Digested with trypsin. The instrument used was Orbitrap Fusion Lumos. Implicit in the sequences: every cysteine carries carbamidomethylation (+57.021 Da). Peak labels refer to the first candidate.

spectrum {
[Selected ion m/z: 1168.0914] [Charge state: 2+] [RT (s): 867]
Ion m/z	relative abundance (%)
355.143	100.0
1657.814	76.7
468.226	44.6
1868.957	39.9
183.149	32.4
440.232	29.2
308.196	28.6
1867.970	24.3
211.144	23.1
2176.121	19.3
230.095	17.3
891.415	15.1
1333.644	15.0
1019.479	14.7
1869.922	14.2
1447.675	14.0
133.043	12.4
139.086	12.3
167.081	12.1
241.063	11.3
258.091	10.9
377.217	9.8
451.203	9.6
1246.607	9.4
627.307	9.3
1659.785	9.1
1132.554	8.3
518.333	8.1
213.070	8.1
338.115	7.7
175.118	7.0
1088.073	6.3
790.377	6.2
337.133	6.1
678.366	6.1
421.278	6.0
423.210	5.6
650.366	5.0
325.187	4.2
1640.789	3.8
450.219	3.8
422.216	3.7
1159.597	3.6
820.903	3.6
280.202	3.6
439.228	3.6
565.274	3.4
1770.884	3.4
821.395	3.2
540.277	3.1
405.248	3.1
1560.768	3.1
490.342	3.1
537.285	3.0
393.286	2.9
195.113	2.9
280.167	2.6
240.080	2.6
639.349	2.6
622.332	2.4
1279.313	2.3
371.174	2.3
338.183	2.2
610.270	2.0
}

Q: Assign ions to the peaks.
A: 133.043 a1; 175.118 y1; 183.149 internal-PL-CO; 195.113 internal-PP; 211.144 internal-PL; 230.095 a2; 240.080 b2-H2O; 258.091 b2; 308.196 internal-PPL; 325.187 internal-PLN; 337.133 b3-H2O; 338.183 y2; 355.143 b3; 405.248 internal-PPLP; 421.278 internal-PLPL; 439.228 y3; 440.232 a4; 450.219 b4-H2O; 468.226 b4; 518.333 internal-PPLPL; 537.285 a5; 540.277 y4; 565.274 b5; 627.307 y5; 639.349 internal-PLNSNL; 650.366 a6; 678.366 b6; 790.377 y6; 820.903 y14-NH3++; 891.415 y7; 1019.479 y8; 1088.073 y19++; 1132.554 y9; 1246.607 y10; 1333.644 y11; 1447.675 y12; 1560.768 y13; 1640.789 y14-NH3; 1657.814 y14; 1770.884 y15; 1867.970 y16

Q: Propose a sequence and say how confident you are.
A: CPPLPLPLNSNLQTYSTTYR
Match probability: 99%
Runners-up: -